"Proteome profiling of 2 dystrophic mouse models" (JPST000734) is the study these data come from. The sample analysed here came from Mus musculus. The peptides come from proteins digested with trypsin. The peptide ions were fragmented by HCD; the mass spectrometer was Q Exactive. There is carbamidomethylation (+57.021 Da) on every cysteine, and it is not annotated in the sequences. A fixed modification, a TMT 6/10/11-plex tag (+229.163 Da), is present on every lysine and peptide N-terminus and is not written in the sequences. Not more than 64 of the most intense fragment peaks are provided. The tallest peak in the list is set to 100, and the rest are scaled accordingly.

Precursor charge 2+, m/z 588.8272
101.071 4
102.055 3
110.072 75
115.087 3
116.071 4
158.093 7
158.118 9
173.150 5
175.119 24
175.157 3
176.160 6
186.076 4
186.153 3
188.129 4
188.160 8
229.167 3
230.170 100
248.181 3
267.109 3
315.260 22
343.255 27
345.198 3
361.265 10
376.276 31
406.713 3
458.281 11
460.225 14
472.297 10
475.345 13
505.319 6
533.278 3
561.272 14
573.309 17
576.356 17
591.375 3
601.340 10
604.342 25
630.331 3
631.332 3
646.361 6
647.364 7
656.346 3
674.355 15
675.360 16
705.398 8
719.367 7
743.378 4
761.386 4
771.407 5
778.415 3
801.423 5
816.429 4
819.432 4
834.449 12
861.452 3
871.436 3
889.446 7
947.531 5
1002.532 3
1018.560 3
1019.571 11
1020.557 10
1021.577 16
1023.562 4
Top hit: IDDTSQIR [very high, 98%]
Modifications: only the fixed ones; Intensity explained: 43%
Ion assignments:
cleaved tag	230.170
b1+	343.255
y5+	604.342
y1+	175.119
a1+	315.260
b3+	573.309
b4+	674.355
b2+	458.281
b6+	889.446
y1-NH3+	158.093
y6+	719.367
a4+	646.361
b5+	761.386
imm. Q	101.071
b5-H2O+	743.378
a6+	861.452
b4-H2O+	656.346
b6-H2O+	871.436
b7+	1002.532